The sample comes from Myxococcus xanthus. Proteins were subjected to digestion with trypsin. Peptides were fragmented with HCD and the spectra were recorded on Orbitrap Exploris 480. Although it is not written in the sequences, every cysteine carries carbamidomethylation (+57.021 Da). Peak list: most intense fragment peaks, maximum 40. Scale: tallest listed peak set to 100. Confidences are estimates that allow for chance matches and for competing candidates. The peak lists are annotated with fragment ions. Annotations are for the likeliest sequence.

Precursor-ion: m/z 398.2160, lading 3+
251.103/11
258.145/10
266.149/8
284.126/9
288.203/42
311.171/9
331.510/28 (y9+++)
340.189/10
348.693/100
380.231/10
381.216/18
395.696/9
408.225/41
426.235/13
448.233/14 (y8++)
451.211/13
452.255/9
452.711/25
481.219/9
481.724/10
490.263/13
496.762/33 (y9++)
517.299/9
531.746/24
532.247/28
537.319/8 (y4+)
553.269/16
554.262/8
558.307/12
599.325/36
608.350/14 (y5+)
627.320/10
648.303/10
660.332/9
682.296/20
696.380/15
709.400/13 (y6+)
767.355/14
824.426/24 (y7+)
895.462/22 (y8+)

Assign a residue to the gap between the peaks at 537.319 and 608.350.
It works out to 71.031, which fits alanine (A) (residue mass 71.037).

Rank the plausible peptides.
TVPADTAAYKR (very strong, 99%)
Likely interfering peptide: VPGGPNVR, charge 2, m/z 398.23; its peaks: b4+ 311.171, b5+ 408.225, y6+ 599.325, y7+ 696.380